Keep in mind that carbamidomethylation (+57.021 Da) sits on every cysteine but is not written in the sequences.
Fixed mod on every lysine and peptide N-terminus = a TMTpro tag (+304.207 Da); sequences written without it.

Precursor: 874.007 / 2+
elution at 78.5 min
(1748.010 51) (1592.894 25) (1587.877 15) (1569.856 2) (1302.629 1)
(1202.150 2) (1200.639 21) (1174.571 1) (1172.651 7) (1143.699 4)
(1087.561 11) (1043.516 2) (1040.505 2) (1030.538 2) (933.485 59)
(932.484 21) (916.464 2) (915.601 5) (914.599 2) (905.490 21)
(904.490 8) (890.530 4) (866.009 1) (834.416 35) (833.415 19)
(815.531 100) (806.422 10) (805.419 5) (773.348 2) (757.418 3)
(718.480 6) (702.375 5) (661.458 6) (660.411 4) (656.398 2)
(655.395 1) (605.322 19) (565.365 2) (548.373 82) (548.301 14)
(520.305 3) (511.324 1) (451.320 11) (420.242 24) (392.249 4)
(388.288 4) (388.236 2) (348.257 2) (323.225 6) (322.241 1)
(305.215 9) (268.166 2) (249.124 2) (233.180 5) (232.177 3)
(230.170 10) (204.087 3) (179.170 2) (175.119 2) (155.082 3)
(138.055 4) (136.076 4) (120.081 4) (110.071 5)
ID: DQGPMVPGLPK
Reliability: confident
PTMs: only the fixed ones
Share of listed intensity explained: 49%
Backbone bonds with an ion: 10 of 10
Observed mass: 1745.999 Da
Stretches of unproven order: none
Peak assignments:
155.082: GP internal
268.166: PGL internal
305.215: whole tag
392.249: a1
420.242: b1
451.320: y1
520.305: a2
548.301: b2
548.373: y2
605.322: b3
661.458: y3
702.375: b4
718.480: y4
805.419: a5
815.531: y5
833.415: b5
904.490: a6
914.599: y6
932.484: b6

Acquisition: Source organism: Rattus norvegicus. Sample conditions: material: hippocampus; time: young adult (8 weeks old at start); tmt mix: ethanol gavage and water gavage rats; fraction: 6. The protein sample was treated with trypsin for digestion. Acquired on Q Exactive HF.